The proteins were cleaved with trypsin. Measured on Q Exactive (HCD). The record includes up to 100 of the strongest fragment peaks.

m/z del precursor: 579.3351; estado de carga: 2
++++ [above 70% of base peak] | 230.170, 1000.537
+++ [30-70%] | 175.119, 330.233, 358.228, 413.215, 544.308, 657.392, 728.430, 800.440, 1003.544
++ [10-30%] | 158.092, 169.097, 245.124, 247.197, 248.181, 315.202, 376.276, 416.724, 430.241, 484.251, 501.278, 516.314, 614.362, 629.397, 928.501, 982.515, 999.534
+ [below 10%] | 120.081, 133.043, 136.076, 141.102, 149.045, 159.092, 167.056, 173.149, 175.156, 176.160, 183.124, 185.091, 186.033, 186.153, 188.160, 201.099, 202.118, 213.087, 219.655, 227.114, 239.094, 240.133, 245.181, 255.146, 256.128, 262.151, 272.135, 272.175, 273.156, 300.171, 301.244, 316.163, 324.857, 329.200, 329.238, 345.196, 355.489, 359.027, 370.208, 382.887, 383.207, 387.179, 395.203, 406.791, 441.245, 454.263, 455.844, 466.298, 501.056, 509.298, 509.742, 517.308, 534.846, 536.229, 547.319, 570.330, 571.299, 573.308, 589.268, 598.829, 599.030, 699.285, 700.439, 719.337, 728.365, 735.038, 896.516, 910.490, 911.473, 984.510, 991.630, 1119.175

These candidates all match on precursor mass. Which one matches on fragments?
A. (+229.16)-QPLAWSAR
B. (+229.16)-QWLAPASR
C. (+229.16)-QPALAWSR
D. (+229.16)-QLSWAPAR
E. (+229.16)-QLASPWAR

B = (+229.16)-QWLAPASR.

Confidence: 99%
Ions assigned: 175.12 = y1; 262.15 = y2; 430.24 = y4; 501.28 = y5; 614.36 = y6; 800.44 = y7; 358.23 = b1; 544.31 = b2; 657.39 = b3; 728.43 = b4; 896.52 = b6; 158.09 = y1-NH3; 245.12 = y2-NH3; 316.16 = y3-NH3; 413.22 = y4-NH3; 484.25 = y5-NH3; 330.23 = a1; 516.31 = a2; 629.40 = a3; 700.44 = a4; 570.33 = precursor-H2O^2; 141.10 = internal AP-CO; 169.10 = internal AP; 240.13 = internal APA; 256.13 = internal PAS; 272.18 = internal WL-CO; 300.17 = internal WL; 159.09 = immonium W; 230.17 = whole tag